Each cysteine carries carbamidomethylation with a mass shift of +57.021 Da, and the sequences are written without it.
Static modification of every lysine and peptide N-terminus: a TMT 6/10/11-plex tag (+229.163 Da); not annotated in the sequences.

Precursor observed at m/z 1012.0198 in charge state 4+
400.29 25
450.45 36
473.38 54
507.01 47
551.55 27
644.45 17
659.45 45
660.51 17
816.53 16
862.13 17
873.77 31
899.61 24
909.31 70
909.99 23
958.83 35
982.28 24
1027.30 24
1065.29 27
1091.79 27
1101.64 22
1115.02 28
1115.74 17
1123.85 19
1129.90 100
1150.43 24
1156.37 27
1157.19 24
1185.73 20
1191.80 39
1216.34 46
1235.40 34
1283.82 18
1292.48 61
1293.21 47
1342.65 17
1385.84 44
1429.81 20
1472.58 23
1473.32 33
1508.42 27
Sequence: GIPFTATLASSSVNSAEEHVASTNEGREPTDSVPK isolated at M+1 (confidence 40%) / GIPFTATLASSSVN(+0.98)SAEEHVASTNEGREPTDSVPK (confidence 25%) / GIPFTATLASSSVNSAEEHVASTN(+0.98)EGREPTDSVPK (confidence 20%)
Protein match: DNA excision repair protein ERCC-5 (ERCC5, P28715)
Location: 439-473
Organism: Homo sapiens
Observed mass: 4044.050 Da (M+1 peak)
Explained peaks under the best match: 400.29 -> b2, 473.38 -> y2, 551.55 -> y8++ or b9++, 644.45 -> b4, 659.45 -> y4, 660.51 -> y4 isotope, 816.53 -> b6, 862.13 -> y22+++, 873.77 -> y14++, 899.61 -> b7-H2O, 909.31 -> y15++, 958.83 -> y16++, 982.28 -> b27+++ or y26+++, 1027.30 -> y17++, 1065.29 -> b19++, 1091.79 -> y18++, 1101.64 -> y8 or b9, 1115.02 -> b20++, 1150.43 -> b21++, 1156.37 -> y19++, 1191.80 -> y20++, 1235.40 -> y21++, 1292.48 -> y22++, 1472.58 -> b27++ or y26++

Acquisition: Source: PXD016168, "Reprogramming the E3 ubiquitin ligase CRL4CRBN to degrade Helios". Organism: Homo sapiens. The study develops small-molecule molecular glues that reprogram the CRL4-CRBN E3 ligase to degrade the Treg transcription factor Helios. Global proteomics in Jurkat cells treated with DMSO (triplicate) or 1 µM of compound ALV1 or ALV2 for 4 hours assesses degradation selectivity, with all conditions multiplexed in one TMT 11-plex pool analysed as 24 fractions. The sample: run type: fraction series; strain: Jurkat; material: cells; health: T-cell acute lymphoblastic leukemia cell line; time: 4 hours; tmt channels: vehicle (DMSO) x3, ALV1 1 µM, ALV2 1 µM; fraction: 22. Proteins were cut into peptides with trypsin. The instrument in this experiment was Orbitrap Fusion Lumos; ions were fragmented by CID. MS2 resolution: low (0.5 m/z tolerance).